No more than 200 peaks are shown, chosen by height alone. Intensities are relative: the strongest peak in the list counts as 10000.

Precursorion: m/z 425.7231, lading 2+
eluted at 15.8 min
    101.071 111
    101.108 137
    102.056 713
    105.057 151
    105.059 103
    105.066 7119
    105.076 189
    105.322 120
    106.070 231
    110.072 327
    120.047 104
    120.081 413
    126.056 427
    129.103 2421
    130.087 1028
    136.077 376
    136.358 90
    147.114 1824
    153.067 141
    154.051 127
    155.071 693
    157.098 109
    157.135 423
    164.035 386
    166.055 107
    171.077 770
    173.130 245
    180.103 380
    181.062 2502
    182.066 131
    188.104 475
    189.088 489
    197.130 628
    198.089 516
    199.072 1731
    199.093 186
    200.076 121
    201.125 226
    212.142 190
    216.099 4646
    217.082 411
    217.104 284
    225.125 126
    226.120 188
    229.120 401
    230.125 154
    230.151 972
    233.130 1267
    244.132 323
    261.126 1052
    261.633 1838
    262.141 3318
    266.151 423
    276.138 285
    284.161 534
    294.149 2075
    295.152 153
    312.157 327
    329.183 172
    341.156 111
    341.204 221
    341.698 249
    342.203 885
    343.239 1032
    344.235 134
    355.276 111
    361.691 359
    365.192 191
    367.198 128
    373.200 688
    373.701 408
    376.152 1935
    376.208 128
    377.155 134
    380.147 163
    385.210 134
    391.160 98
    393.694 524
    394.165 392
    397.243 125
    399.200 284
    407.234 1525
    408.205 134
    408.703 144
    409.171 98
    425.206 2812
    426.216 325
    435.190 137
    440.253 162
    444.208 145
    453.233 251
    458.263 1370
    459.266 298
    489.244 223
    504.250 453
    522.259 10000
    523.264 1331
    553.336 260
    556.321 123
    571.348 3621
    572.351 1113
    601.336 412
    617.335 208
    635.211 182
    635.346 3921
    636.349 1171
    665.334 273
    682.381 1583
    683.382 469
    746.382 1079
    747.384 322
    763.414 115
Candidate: SQLDLM[Oxidation]K
How sure: 99%
Elemental formula: C35H63N9O13S
Error: +5.9 ppm
Matched intensity: 59%
Bonds covered: 5 of 6
Source protein: ARS-binding factor 2, mitochondrial (ABF2, Q02486)
Residues: 142-148
Residues the ladder does not order: S1-Q2
Peak labels:
101.071: imm Q
101.108: imm K
129.103: y1-H2O
130.087: y1-NH3
147.114: y1
188.104: a2
198.089: b2-H2O
199.072: b2-NH3
199.093: b2-H2O+i
200.076: b2-NH3+i
201.125: int. LD-CO
216.099: b2
217.104: b2+i
229.120: int. LD
230.125: int. LD+i
230.151: y2-CH4SO
261.126: int. LM[Oxidation]
261.633: y4^2
276.138: y2-H2O
294.149: y2
295.152: y2+i
312.157: b3-NH3
329.183: b3
342.203: int. LDL
373.200: y6-H2O^2
373.701: y6-H2O^2+i
376.152: int. DLM[Oxidation]
377.155: int. DLM[Oxidation]+i
407.234: y3
444.208: b4
458.263: y4-CH4SO
459.266: y4-CH4SO+i
489.244: int. LDLM[Oxidation]
504.250: y4-H2O
522.259: y4
523.264: y4+i
571.348: y5-CH4SO
572.351: y5-CH4SO+i
617.335: y5-H2O
635.346: y5
636.349: y5+i
746.382: y6-NH3
747.384: y6-NH3+i

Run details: The biological source of the sample is Saccharomyces cerevisiae. Sample conditions: material: mitochondria; genotype: fmp40 deletion; method: Orbitrap Exploris 480, DDA positive mode. For digestion, trypsin was used. Precursor fragmentation: HCD.